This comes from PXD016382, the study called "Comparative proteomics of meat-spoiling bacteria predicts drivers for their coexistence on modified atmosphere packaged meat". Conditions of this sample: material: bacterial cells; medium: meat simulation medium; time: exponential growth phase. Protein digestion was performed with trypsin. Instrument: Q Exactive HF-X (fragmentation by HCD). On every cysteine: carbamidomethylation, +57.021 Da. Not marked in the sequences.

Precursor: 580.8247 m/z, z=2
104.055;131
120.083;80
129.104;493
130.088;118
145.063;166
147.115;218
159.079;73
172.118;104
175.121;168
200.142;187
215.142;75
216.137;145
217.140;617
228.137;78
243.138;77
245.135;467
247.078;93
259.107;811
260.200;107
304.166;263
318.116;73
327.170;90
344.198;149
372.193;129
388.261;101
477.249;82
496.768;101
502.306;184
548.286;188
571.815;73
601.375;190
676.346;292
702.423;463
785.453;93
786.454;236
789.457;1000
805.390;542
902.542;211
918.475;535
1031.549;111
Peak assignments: 147.12: y1+; 260.20: y2+; 388.26: y4+; 502.31: y5+; 601.38: y6+; 702.42: y7+; 789.46: y8+; 902.54: y9+; 145.06: b2+; 259.11: b3+; 372.19: b4+; 129.10: y1-H2O+; 130.09: y1-NH3+; 344.20: a4+; 571.82: parent-H2O++; 200.14: int(NL-CO); 228.14: int(NL)
Ranking:
#1 SGNLSTVNGAIK - 99%
PTMs: none | Elemental formula: C48H85N15O18 | Explained intensity: 50% | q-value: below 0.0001 | Order taken from the database: S1-G2, G9-A10
Further peaks fit a co-eluting peptide: MLIEQANTSR, 2+, precursor 581.80. Ions: 175.12: y1+; 245.14: b2+; 477.25: y4+; 548.29: y5+; 676.35: y6+; 805.39: y7+; 918.48: y8+